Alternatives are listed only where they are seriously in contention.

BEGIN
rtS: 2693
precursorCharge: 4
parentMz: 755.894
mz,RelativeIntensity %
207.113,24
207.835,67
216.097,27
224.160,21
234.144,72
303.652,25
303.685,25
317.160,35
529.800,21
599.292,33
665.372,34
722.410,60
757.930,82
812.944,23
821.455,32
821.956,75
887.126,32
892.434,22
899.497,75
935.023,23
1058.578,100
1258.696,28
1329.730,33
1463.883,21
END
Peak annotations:
b3: 216.097
y2: 234.144
y9^2: 529.800
y12^2: 665.372
y15-NH3^2: 812.944
y15^2: 821.455
y17^2: 899.497
y18^2: 935.023
y9: 1058.578
y11: 1258.696
y12: 1329.730
Best hit: AGSFDGKVM[Oxidation]DQAGVQALASIPSREELLSK
Confidence: fairly high
PTMs: oxidation on M9
Molecular formula: C129H214N36O45S
Bond coverage: 8 of 28
From protein: Large ribosomal subunit protein uL10 (rplJ, A0AB74D499)
Location: 109-137
Measured neutral mass: 3019.547 Da

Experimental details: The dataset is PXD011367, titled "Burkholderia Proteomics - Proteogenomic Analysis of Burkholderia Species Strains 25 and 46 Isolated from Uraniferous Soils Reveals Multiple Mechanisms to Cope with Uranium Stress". organism=Burkholderia sp. H5.7(2011). The sample: strain: SRS-46; genome: SAMN08567954; material: cells; treatment: uranyl nitrate; dose: 1000 µM uranium; time: 1 day; medium: 4 M medium with 0.04% yeast extract. The proteins underwent trypsin digestion. Measured on Q Exactive.